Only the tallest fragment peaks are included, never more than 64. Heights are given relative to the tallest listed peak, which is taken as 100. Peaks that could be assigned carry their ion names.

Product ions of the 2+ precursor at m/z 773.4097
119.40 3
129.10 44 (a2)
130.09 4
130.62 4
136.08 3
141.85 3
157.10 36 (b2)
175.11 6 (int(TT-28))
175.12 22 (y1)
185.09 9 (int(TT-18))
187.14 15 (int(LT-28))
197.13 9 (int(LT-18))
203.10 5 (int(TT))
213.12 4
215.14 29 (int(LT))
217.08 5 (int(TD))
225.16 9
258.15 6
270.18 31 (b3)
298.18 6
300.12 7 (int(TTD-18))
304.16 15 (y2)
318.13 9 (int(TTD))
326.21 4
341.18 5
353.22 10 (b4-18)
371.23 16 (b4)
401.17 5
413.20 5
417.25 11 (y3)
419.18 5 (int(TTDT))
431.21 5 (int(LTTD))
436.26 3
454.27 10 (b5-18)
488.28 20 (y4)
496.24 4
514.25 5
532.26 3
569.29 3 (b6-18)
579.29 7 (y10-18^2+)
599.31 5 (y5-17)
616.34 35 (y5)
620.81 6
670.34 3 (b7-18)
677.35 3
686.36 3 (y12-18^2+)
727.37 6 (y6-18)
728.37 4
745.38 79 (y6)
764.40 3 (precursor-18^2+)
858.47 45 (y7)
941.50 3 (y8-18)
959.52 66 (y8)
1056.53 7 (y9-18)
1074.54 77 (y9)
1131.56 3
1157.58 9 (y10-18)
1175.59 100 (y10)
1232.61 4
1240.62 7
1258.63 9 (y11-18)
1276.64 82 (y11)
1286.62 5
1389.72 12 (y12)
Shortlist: {"GVLTTDTIEQAIER": "99%"}
Calculated monoisotopic mass: 1544.8046 Da | Intensity explained: 89% | Protein match: 6,7-dimethyl-8-ribityllumazine synthase (ribH, A0A857DJX9) | Location: 114-127 | Species: Dehalobacter restrictus | Order not shown by the fragments: G1-V2

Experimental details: Cleaved with trypsin. Setup: Orbitrap Exploris 480, HCD.